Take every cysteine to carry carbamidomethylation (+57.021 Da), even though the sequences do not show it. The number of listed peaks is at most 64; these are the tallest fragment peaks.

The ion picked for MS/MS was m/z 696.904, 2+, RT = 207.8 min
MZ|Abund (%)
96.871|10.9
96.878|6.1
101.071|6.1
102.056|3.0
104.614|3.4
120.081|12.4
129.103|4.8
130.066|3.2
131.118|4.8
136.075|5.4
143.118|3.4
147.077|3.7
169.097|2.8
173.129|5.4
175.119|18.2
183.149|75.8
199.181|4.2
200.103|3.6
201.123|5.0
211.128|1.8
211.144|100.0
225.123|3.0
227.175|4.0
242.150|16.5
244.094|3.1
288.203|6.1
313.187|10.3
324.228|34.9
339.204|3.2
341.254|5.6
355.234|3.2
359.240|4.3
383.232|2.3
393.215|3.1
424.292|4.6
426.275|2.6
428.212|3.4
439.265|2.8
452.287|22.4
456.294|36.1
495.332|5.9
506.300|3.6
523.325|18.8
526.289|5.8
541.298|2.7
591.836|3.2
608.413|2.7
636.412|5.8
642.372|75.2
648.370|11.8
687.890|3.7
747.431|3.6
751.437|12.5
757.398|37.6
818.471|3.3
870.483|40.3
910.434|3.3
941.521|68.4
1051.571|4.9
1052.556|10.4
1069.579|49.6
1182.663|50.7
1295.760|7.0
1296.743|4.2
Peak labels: [(211.144, "b2"), (183.149, "a2"), (642.372, "y5"), (941.521, "y8"), (1182.663, "y10"), (1069.579, "y9"), (870.483, "y7"), (757.398, "y6"), (456.294, "y4"), (324.228, "b3"), (452.287, "b4"), (523.325, "b5"), (175.119, "y1"), (242.150, "internal LQ"), (751.437, "b7"), (1052.556, "y9-NH3"), (313.187, "internal LQA"), (101.071, "imm(Q)"), (288.203, "y2"), (495.332, "a5"), (526.289, "y9-H2O++"), (636.412, "b6"), (1051.571, "y9-H2O"), (424.292, "a4"), (359.240, "y3"), (199.181, "internal LL-CO"), (227.175, "internal LL"), (506.300, "b5-NH3"), (200.103, "internal QA"), (428.212, "internal QALD"), (591.836, "y10++"), (355.234, "internal LLQ"), (439.265, "y4-NH3"), (169.097, "internal PA"), (608.413, "a6")]
Ranking: {"PLLQALDWPAIR": "99%"}
Monoisotopic mass: 1391.7925 Da
Bonds covered: 10 of 11

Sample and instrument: Sample conditions: organism: Synechococcus; treatment: cyanophage infection. Proteolysis: trypsin. Instrument and fragmentation method: Q Exactive, HCD.